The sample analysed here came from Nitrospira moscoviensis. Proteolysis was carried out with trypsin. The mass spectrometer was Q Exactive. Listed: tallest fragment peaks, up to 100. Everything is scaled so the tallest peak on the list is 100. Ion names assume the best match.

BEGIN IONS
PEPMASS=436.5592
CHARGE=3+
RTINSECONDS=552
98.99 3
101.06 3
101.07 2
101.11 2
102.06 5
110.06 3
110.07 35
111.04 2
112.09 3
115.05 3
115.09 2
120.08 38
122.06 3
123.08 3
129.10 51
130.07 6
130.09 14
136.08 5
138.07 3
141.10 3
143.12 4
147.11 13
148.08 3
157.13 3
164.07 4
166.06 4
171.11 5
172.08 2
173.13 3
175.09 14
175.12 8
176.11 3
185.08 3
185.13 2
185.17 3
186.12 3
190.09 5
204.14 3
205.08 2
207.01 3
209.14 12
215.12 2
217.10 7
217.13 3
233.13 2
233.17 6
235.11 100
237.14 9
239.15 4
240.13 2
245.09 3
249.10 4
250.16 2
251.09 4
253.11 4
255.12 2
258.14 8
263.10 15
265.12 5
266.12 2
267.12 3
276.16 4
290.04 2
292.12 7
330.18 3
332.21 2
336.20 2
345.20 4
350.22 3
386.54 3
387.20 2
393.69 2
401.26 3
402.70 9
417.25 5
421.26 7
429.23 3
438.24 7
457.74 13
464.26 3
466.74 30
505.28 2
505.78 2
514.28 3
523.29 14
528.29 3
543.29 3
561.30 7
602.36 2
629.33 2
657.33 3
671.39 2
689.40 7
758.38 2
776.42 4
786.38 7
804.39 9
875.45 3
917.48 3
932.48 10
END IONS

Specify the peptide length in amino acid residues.
Length: 11 residues.

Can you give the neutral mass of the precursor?
(m/z − 1.00728) × 3 = 1306.656 Da.

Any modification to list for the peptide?
No.

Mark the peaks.
235.11  a2
129.10  y1-H2O
120.08  Imm-F
466.74  y8(2+)
263.10  b2
523.29  y9(2+)
130.09  y1-NH3
147.11  y1
457.74  y8-H2O(2+)
932.48  y8
258.14  y2-H2O
689.40  y5
561.30  y4
438.24  y7(2+)
130.07  y2-NH3(2+)
102.06  Imm-E
171.11  internal-IG
345.20  y5(2+)
143.12  internal-IG-CO
276.16  y2
543.29  y4-H2O
112.09  Imm-R-NH3
245.09  b2-H2O
115.05  internal-GG
429.23  y7-H2O(2+)
514.28  y9-H2O(2+)
875.45  y7
336.20  y5-H2O(2+)
671.39  y5-H2O
101.11  Imm-K

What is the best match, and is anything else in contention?
DFIGGEKREEK
Assignment confidence: 0.99
Apparently also in the isolation window: HVIAISSGKGGVGK [z=3] - y2 204.14, b2 237.14, b3 350.22, y5 417.25, b4 421.26, y7 602.36, y9 776.42